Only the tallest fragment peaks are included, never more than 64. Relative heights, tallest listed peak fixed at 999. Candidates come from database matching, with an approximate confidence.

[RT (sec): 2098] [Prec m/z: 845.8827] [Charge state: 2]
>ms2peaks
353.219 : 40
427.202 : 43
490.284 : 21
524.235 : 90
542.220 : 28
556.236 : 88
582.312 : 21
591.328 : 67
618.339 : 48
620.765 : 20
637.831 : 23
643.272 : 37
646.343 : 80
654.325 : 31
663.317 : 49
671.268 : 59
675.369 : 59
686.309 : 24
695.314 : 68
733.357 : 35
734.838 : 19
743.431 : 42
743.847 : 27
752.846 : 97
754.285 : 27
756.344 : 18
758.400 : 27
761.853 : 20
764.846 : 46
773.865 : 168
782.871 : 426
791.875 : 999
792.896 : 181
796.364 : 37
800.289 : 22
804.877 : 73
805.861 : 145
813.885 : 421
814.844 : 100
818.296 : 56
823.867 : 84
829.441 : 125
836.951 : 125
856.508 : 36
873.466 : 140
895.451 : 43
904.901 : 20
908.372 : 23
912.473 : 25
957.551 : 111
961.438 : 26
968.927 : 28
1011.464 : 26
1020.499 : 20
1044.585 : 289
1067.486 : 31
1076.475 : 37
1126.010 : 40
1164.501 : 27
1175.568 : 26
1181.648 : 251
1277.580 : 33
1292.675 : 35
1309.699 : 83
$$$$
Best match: EQIFEM[+15.9949]PTGGAAIMR with an aluminium ion in place of three protons (+23.958 Da) (unlocalised)
Confidence: about even, 40%
Observed mass: 1689.751 Da
Assignments:
ion	m/z
y4	490.284
b4	542.220
y6	618.339
a5	643.272
b5	671.268
y7	675.369
y8-H2O	758.400
b6-H2O	800.289
parent-CH4SO 2+	813.885
b6	818.296
y9	873.466
y10	1020.499

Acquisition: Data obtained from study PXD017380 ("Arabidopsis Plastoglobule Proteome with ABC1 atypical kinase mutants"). Sample source (organism): Arabidopsis thaliana. Experimental condition: strain: Col-0; time: 2.5 weeks growth; medium: soil, 16 hour photoperiod. The proteins were cleaved with trypsin. Mass spectrometer used: Q Exactive.